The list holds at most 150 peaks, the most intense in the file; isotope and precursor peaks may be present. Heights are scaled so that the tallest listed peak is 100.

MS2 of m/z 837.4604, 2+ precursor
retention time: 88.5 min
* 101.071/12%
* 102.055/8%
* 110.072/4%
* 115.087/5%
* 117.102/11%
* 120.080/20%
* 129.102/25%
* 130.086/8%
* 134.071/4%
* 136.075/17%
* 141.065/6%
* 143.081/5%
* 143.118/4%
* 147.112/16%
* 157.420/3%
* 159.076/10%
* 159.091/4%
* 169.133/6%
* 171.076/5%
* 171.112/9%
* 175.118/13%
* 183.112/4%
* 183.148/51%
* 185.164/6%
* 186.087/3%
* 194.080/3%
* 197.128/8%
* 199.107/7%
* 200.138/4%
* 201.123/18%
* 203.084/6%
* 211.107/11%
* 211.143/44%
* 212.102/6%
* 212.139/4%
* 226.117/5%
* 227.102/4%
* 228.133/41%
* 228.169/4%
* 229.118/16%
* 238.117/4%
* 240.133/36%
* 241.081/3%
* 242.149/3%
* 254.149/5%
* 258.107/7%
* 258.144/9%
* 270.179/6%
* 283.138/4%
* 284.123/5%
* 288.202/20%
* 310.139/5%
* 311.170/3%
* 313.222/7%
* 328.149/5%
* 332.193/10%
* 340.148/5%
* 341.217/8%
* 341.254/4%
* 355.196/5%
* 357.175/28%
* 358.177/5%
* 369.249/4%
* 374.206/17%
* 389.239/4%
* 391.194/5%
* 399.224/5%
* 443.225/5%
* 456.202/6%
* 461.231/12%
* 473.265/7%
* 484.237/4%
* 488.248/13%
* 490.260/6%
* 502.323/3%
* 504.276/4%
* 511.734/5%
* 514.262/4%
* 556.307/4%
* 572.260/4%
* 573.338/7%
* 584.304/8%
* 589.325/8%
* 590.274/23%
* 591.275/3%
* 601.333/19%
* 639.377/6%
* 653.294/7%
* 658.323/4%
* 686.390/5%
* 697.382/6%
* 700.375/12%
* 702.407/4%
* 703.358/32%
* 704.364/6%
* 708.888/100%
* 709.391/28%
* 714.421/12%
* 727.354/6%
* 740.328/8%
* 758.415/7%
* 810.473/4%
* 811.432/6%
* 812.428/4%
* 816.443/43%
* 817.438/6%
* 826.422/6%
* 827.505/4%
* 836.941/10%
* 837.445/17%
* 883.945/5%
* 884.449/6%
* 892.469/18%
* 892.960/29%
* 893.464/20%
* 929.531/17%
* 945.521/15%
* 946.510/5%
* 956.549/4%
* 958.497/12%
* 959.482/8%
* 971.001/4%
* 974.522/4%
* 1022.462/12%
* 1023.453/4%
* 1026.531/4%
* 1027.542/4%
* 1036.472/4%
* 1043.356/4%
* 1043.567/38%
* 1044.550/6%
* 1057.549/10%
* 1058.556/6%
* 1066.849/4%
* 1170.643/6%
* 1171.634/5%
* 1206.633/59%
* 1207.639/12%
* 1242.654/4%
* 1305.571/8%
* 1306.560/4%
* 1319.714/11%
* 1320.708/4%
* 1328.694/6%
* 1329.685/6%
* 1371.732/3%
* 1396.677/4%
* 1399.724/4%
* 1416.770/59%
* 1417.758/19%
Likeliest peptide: GTVPLYNLLIEENAK
Probability: 99%
Next best: n/a
PTMs: none
Chemical formula: C76H124N18O24
Theoretical neutral mass: 1672.9036 Da
Error: +1.6 ppm
Protein match: SAP domain-containing protein (AXG93_4324s1300, A0A176W175)
Position in protein: 402-416
Organism: Marchantia polymorpha
Observed mass: 1672.906 Da
Assignments:
* 708.888 = y12++
* 1416.770 = y12+
* 1206.633 = y10+
* 183.148 = PL-CO internal
* 211.143 = PL internal
* 816.443 = y7+
* 228.133 = NL internal
* 1043.567 = y9+
* 240.133 = b3-H2O+
* 703.358 = y6+
* 709.391 = y12++ iso1
* 129.102 = y1-H2O+
* 590.274 = y5+
* 601.333 = PLYNL internal
* 201.123 = y2-NH3+
* 136.075 = imm Y
* 374.206 = PLY internal
* 929.531 = y8+
* 147.112 = y1+
* 488.248 = PLYN internal
* 461.231 = y4+
* 1207.639 = y10+ iso1
* 700.375 = y12-NH3++
* 1319.714 = y11+
* 332.193 = y3+
* 159.076 = b2+
* 258.144 = b3+
* 197.128 = VP internal
* 341.217 = NLL internal
* 130.086 = y1-NH3+
* 102.055 = imm E
* 758.415 = y13++
* 141.065 = b2-H2O+
* 704.364 = y6+ iso1
* 169.133 = VP-CO internal
* 355.196 = b4+
* 443.225 = y4-H2O+
* 391.194 = LYN internal
* 504.276 = LYNL internal
* 1320.708 = y11+ iso1
* 200.138 = y2-H2O+
* 572.260 = y5-H2O+
* 186.087 = NA internal
* 591.275 = y5+ iso1

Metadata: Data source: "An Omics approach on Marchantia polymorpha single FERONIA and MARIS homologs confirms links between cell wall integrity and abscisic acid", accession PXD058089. The origin of the sample is Marchantia polymorpha. Sample conditions: run type: fraction series; material: thallus with rhizoids; pooled conditions: Tak-1, Tak-2, Mpfer-1, Mpmri-1; extract: strong cation exchange fractionation; fraction: SCX fraction 8. Proteins were digested with trypsin. How were the spectra acquired? On Q Exactive Plus, using HCD.